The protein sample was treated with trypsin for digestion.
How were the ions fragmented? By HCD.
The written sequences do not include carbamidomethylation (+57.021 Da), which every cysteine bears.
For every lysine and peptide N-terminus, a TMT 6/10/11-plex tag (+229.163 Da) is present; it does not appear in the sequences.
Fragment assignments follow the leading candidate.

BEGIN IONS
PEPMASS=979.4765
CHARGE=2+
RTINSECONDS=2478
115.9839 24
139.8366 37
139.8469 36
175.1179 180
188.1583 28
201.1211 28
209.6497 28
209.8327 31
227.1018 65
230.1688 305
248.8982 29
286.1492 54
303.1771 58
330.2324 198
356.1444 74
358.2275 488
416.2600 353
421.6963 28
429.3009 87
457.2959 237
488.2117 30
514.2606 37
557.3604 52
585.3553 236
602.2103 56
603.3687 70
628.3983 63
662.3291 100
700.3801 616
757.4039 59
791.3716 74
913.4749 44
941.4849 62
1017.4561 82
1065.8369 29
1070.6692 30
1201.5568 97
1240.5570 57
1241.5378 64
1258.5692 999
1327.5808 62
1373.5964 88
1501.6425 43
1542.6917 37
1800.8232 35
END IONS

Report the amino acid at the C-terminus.
Arginine (R)

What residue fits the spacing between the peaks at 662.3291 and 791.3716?
Spacing 129.0425 -> glutamate (E), residue mass 129.0426.

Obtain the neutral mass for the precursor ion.
From (m/z − 1.00728) × 2 we get 1956.938 Da.

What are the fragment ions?
y1 at 175.1179, y2 at 303.1771, y3 at 416.2600, y5 at 662.3291, y6 at 791.3716, y8 at 1017.4561, y10 at 1201.5568, y11 at 1258.5692, y12 at 1373.5964, y13 at 1501.6425, b1 at 358.2275, b2 at 457.2959, b3 at 585.3553, b4 at 700.3801, b5 at 757.4039, b7 at 941.4849, b12 at 1542.6917, y2-17 at 286.1492, y4-17 at 514.2606, y11-18 at 1240.5570, y11-17 at 1241.5378, a1 at 330.2324, a2 at 429.3009, a3 at 557.3604, PE internal at 227.1018, PEE internal at 356.1444, PEEMD internal at 602.2103, cleaved tag at 230.1688

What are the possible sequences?
QVQN(+0.98)GPSPEEMDIQR
Confidence: 99%

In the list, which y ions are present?
y1, y2, y3, y5, y6, y8, y10, y11, y12 and y13.

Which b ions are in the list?
b1, b2, b3, b4, b5, b7 and b12.